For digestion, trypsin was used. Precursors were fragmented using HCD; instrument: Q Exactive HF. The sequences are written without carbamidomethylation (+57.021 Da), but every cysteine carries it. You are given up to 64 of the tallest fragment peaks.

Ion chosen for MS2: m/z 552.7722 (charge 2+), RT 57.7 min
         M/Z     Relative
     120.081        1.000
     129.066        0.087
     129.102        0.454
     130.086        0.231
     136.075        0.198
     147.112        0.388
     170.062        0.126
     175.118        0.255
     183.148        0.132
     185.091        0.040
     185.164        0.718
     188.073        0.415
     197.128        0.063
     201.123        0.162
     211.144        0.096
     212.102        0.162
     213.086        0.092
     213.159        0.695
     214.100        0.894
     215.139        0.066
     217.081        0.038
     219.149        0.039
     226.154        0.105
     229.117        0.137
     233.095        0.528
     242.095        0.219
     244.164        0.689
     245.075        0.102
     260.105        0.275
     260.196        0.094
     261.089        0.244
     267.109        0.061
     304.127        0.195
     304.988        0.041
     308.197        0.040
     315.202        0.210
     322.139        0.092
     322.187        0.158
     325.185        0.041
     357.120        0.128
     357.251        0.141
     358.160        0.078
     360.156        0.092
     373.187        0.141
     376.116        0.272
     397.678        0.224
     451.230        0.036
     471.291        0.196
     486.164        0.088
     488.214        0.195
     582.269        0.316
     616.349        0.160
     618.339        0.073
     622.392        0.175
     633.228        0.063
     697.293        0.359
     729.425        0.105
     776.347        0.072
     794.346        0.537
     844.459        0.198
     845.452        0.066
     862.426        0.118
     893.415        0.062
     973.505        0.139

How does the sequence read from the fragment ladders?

The precursor ion at m/z 552.7722 carries charge 2+, so its neutral mass is 1103.530 Da.

The y series goes from the C-terminus, and its starting value is water plus a proton (19.018):
y1 147.112: +128.094 = K
y2 244.164: +97.052 = P
y3 357.251: +113.087 = L/I
y5 616.349: +259.098 = a gap (could be C(+57.02) + V, or M + Q, in either order)
y6 729.425: +113.076 = L/I
y7 844.459: +115.034 = D
y8 973.505: +129.046 = E
Subtract the last y ion from the whole peptide (MH+): 131.03 = M

The b-ion series, read from the N-terminus, with a start of 1.007 (one proton):
b2 261.089: +260.082 = a gap (could be E + M, in either order)
b3 376.116: +115.027 = D

Together the steps give MEDL[gap 259.098]LPK, with each open stretch written as its mass. I and L are not distinguished.

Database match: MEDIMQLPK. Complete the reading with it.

259.098 Da is MQ, whose residues add up to 259.099.
Whole peptide: calculated 1103.536 Da, measured 1103.530.

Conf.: near certain
Peaks accounted for:
| m/z | ion |
|---|---|
| 129.102 | y1-H2O |
| 130.086 | y1-NH3 |
| 147.112 | y1 |
| 226.154 | y2-H2O |
| 233.095 | a2 |
| 244.164 | y2 |
| 261.089 | b2 |
| 357.251 | y3 |
| 358.160 | internal EDI |
| 360.156 | internal DIM |
| 373.187 | internal IMQ |
| 376.116 | b3 |
| 488.214 | internal DIMQ |
| 616.349 | y5 |
| 729.425 | y6 |
| 844.459 | y7 |
| 973.505 | y8 |